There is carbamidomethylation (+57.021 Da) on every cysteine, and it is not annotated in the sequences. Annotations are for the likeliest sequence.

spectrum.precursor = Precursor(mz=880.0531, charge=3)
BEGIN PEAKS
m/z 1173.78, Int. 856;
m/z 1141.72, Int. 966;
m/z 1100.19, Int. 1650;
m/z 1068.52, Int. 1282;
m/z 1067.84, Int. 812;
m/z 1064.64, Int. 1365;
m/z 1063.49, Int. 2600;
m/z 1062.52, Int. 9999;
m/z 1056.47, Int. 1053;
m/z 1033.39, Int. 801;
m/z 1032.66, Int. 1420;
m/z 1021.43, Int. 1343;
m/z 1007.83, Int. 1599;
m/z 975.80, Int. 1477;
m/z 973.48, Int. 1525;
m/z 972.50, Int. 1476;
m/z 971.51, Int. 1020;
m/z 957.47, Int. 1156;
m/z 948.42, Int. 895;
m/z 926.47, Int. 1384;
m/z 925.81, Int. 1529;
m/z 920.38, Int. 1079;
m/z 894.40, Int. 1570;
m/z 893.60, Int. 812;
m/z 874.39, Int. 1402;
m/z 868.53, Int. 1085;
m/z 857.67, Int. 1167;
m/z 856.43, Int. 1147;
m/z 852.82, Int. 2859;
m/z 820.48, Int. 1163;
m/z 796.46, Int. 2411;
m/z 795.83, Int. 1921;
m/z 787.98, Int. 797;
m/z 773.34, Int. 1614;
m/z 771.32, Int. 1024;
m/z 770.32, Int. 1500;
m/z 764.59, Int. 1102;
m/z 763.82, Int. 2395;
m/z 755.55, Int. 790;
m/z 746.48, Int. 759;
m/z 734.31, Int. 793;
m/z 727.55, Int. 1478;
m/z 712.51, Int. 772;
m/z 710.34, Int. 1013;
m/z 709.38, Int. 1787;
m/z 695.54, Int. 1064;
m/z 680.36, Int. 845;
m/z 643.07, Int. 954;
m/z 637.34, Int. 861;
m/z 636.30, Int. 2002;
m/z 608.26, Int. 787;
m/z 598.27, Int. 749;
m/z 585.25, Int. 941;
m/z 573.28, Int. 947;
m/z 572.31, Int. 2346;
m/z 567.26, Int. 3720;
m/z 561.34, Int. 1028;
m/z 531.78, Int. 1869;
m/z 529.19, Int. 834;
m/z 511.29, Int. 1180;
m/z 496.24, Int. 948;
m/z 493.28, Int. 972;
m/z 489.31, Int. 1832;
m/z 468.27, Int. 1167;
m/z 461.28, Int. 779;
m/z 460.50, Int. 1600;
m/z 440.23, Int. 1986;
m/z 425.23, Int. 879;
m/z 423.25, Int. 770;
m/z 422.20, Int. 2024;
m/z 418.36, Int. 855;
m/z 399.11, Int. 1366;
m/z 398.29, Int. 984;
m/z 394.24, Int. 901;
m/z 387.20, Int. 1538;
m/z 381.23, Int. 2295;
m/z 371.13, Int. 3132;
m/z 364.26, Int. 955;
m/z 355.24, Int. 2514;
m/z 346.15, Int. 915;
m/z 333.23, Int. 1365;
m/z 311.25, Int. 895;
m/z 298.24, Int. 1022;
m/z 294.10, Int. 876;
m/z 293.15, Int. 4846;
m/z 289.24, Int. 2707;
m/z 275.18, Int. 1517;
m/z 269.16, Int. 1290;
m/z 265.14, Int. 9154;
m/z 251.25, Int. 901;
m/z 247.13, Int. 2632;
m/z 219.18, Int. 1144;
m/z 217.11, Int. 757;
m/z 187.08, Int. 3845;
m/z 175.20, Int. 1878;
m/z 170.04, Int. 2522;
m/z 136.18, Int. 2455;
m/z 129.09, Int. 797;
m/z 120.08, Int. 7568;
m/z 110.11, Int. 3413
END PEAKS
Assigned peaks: imm H at 110.11, imm F at 120.08, imm Y at 136.18, y1+ at 175.20, a2+ at 265.14, b2-H2O+ at 275.18, y2+ at 289.24, b2+ at 293.15, y3+ at 418.36, b3-H2O+ at 422.20, b3-H2O+ isotope at 423.25, b3+ at 440.23, y4+ at 489.31, b4-H2O+ at 493.28, b4+ at 511.29, b5-NH3+ at 608.26, y5+ at 636.30, y5+ isotope at 637.34, y12++ at 727.55, b6-H2O+ at 770.32, y6+ at 773.34, y13++ at 795.83, p-H2O+++ at 874.39, y7+ at 920.38, y8+ at 1021.43, y18++ at 1100.19, y19++ at 1173.78
ID: EYFANYFLHMSDVTFHM[Oxidation]AENR, confident, 99%
Mass error: -1.6 ppm; Explained intensity: 35%; Precursor neutral mass: 2637.137 Da; Order not shown by the fragments: E1-Y2, N5-L8, M10-V13

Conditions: Conditions of this sample: organism: Salmonella enterica serovar Typhimurium; material: cells; medium: M9CA medium with glucose. Digestion enzyme: trypsin. Data acquired on Orbitrap Fusion Lumos. The fragment scans are low resolution (about ±0.5 m/z).